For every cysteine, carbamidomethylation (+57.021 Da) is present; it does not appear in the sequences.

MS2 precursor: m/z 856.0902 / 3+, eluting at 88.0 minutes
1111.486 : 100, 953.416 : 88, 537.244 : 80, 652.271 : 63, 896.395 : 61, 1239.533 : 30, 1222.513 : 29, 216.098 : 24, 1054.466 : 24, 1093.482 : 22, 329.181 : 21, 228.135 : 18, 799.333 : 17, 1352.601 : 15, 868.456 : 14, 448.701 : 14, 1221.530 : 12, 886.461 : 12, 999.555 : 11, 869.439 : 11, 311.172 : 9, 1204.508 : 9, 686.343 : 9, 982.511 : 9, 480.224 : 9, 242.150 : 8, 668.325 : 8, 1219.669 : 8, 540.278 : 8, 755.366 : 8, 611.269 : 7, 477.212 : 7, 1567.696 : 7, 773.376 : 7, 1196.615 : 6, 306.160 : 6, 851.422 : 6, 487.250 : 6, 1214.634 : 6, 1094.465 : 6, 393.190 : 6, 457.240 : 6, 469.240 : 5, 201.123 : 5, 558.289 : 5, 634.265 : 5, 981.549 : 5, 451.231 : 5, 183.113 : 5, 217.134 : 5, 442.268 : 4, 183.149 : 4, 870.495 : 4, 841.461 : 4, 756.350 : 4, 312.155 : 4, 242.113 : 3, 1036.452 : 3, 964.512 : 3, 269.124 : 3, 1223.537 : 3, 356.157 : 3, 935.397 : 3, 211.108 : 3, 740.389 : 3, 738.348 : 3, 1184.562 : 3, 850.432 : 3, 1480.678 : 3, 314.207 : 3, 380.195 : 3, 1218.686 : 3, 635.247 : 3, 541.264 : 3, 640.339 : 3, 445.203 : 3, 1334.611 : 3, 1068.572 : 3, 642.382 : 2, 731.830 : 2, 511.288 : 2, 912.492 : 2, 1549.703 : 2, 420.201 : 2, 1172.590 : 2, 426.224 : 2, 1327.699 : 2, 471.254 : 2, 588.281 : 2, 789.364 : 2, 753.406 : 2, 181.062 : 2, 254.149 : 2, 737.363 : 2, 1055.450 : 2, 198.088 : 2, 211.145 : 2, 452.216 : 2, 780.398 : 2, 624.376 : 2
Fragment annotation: 183.11 SL-H2O internal; 198.09 NT-H2O internal; 201.12 SL internal; 211.11 b2-NH3; 216.10 NT internal; 228.14 b2; 242.15 QL internal; 269.12 y5++; 306.16 y2; 311.17 b3-H2O; 312.16 b3-NH3; 314.21 SLL internal; 329.18 b3; 393.19 y3; 442.27 QSLL internal; 448.70 y8++; 457.24 SQLQ internal; 469.24 b5-H2O; 477.21 y9++; 480.22 y4; 487.25 b5; 537.24 y5; 540.28 b6-H2O; 541.26 b6-NH3; 558.29 b6; 611.27 y12-H2O++; 634.27 y6-H2O; 635.25 y6-NH3; 652.27 y6; 668.33 b7-H2O; 686.34 b7; 731.83 y14-H2O++; 755.37 b8-H2O; 756.35 b8-NH3; 773.38 b8; 799.33 y7; 868.46 b9-H2O; 869.44 b9-NH3; 886.46 b9; 896.40 y8; 935.40 y9-H2O; 953.42 y9; 981.55 b10-H2O; 982.51 b10-NH3; 999.56 b10; 1036.45 y10-H2O; 1054.47 y10; 1068.57 b11-H2O; 1093.48 y11-H2O; 1094.47 y11-NH3; 1111.49 y11; 1196.62 b12-H2O; 1214.63 b12; 1221.53 y12-H2O; 1222.51 y12-NH3; 1239.53 y12; 1327.70 b13; 1334.61 y13-H2O; 1352.60 y13; 1480.68 y14; 1549.70 y15-H2O; 1567.70 y15
Shortlist: {"LNTSAAQSLLSQLQGTGPFN(+0.98)GSSMR": "near certain"}
Mods: deamidation on N20
Formula: C107H176N32O39S
Error: -0.2 ppm
Share of listed intensity explained: 88%
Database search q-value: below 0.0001
Source protein: 26S proteasome regulatory subunit RPN2 (SMACR_08623, A0A8S8ZDR2)
Taxon: Sordaria macrospora
Precursor neutral mass: 2565.249 Da

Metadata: Species sampled: Sordaria macrospora. Sample conditions: strain: R19027 (wild type); genotype: wild type; genome: PRJNA391581; material: mycelium; time: 7 days; medium: BMM liquid medium; method: trypsin digestion, pH 8. Enzyme: trypsin.